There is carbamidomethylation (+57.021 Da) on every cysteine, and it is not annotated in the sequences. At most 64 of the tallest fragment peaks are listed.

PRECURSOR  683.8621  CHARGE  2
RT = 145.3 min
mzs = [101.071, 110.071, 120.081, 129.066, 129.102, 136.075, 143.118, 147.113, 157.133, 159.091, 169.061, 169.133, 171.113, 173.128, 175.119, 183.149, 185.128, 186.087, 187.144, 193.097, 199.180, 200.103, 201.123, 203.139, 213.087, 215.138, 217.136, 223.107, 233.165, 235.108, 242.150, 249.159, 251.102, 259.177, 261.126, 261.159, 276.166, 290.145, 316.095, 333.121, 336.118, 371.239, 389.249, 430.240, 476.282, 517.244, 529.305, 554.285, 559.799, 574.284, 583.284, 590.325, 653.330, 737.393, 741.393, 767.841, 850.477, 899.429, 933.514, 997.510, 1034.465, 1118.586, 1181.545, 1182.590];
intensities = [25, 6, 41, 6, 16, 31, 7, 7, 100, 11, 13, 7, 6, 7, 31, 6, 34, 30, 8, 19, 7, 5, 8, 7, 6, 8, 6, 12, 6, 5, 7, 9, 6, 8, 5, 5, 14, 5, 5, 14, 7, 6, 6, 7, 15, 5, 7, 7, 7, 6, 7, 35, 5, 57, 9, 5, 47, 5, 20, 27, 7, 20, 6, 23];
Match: AIGQM(ox)LFNSLTR, 0.99
Modifications: oxidation on M5 | Calculated mass: 1365.7075 Da | Precursor mass error: +1.6 ppm | Share of listed intensity explained: 70% | Residues whose order the peaks leave open: A1-I2
Assigned peaks: 157.133: a2+; 737.393: y6+; 850.477: y7+; 120.081: imm(F); 590.325: y5+; 185.128: b2+; 175.119: y1+; 186.087: int. GQ; 997.510: y8+; 101.071: imm(Q); 1182.590: y10+; 933.514: y8-CH4SO+; 1118.586: y10-CH4SO+; 476.282: y4+; 276.166: y2+; 333.121: int. GQM(ox); 201.123: int. SL; 187.144: int. LT-CO; 215.138: int. LT; 554.285: y9-H2O++; 242.150: b3+; 173.128: int. SL-CO; 143.118: int. IG-CO; 583.284: y10-NH3++; 389.249: y3+; 171.113: int. IG; 233.165: int. LF-CO; 371.239: y3-H2O+; 261.159: int. LF; 261.126: int. M(ox)L; 517.244: b5+

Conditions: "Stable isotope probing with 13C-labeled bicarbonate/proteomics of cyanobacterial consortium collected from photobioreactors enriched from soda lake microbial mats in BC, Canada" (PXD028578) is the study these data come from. The biological source of the sample is Phormidium sp. OSCR. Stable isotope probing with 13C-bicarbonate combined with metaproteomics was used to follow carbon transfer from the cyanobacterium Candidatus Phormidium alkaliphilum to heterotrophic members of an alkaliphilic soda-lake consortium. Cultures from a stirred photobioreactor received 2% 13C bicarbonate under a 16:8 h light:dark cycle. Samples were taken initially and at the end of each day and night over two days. Sample conditions: material: cell pellet; treatment: 13C-bicarbonate (2% 13C); setting: stirred photobioreactor, 16:8 h light:dark. Digest: trypsin. Acquisition: HCD on Q Exactive.